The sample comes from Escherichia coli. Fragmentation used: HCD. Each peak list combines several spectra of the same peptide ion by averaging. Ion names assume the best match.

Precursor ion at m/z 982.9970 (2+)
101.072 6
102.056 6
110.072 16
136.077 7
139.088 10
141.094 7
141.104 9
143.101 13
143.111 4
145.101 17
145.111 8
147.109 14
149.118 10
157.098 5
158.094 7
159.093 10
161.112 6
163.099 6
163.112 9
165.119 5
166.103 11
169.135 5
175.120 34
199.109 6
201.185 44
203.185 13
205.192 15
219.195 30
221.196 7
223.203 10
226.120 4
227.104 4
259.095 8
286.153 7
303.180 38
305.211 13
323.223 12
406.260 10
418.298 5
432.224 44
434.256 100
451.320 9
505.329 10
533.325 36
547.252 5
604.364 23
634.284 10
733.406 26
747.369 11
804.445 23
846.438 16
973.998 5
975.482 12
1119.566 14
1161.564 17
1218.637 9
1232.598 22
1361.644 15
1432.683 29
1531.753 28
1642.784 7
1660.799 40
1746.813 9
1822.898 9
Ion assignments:
175.120 y1+
303.180 y2+
432.224 y3+
547.252 y4+
634.284 y5+
747.369 y6+
846.438 y7+
975.482 y8+
1161.564 y9+
1232.598 y10+
1361.644 y11+
1432.683 y12+
1531.753 y13+
434.256 b1+
533.325 b2+
604.364 b3+
733.406 b4+
804.445 b5+
1119.566 b7+
1218.637 b8+
158.094 y1-NH3+
286.153 y2-NH3+
406.260 a1+
505.329 a2+
973.998 precursor-H2O++
101.072 imm(Q)
102.056 imm(E)
159.093 imm(W)
305.211 intact tag
Match: [iTRAQ8plex]-EVAEAWEVLSDEQR - 99%
Elemental formula: C78[13C]7H133N22[15N]O30; Monoisotopic mass: 1963.9794 Da; Bonds covered: 13 of 13; Protein match: Curved DNA-binding protein (cbpA, P36659); Organism: Escherichia coli